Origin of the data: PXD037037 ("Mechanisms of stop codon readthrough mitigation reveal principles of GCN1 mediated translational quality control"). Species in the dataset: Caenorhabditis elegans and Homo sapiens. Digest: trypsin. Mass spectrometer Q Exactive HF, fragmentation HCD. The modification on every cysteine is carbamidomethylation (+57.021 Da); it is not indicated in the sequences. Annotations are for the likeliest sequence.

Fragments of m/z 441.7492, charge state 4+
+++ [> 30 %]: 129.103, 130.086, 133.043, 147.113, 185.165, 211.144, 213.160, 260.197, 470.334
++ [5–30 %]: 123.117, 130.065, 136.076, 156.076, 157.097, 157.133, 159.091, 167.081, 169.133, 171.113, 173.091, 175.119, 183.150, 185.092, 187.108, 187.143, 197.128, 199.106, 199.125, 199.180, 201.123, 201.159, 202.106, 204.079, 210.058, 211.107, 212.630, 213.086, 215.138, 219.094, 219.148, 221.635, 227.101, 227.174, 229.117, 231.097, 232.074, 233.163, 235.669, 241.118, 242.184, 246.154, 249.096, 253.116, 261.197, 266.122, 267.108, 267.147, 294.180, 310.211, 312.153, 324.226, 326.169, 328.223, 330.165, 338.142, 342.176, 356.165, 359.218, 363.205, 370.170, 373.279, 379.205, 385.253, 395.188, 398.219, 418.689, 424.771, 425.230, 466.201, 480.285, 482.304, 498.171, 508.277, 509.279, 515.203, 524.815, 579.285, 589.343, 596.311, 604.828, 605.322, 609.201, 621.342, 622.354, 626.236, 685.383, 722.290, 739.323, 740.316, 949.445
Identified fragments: 147.113 y1; 260.197 y2; 373.279 y3; 187.143 y3^2+; 470.334 y4; 235.669 y4^2+; 424.771 y7^2+; 524.815 y9^2+; 604.828 y10^2+; 213.160 b2; 129.103 y1-H2O; 130.086 y1-NH3; 242.184 y2-H2O; 480.285 y8-H2O^2+; 596.311 y10-NH3^2+; 185.165 a2; 312.153 int. VET-H2O; 324.226 int. IPL; 330.165 int. VET; 466.201 int. AEHQ; 133.043 Imm-C(cam)
Suggested sequence: LVETLCAEHQIPLIK (prob. 99%)
Chemical formula: C79H134N20O23S
Error: +1.4 ppm
Explained intensity: 43%
Cleavages seen: 8 of 14
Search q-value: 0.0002
Neutral mass: 1762.968 Da